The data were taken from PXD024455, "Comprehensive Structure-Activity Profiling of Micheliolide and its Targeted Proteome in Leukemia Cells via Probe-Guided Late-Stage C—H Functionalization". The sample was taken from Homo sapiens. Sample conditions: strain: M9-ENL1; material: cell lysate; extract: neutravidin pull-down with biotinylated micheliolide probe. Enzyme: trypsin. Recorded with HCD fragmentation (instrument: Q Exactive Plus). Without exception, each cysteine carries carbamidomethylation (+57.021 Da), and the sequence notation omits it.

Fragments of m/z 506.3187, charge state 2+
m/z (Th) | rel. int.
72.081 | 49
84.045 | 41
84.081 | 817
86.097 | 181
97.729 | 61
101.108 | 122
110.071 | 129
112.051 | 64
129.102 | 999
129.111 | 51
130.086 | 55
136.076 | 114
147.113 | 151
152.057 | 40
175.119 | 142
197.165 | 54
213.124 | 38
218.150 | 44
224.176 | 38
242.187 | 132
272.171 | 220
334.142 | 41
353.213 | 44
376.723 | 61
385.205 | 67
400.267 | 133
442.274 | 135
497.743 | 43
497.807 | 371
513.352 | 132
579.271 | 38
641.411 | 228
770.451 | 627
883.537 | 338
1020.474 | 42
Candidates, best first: {"KLEQLKPR": "99%"}
Modified residues: none
Chemical formula: C45H82N14O12
Monoisotopic mass: 1010.6237 Da
Error: -0.8 ppm
Matched intensity: 64%
Bonds covered: 7 of 7
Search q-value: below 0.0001
Measured neutral mass: 1010.623 Da
Order not fixed by the main ion series: none
Explained peaks: immonium E-H2O at 84.045, immonium K-NH3 at 84.081, immonium L/I at 86.097, a1 at 101.108, y1 at 175.119, b2-H2O at 224.176, b2 at 242.187, y2 at 272.171, y6-H2O++ at 376.723, y3 at 400.267, y7++ at 442.274, p-NH3++ at 497.807, y4 at 513.352, y5 at 641.411, y6 at 770.451, y7 at 883.537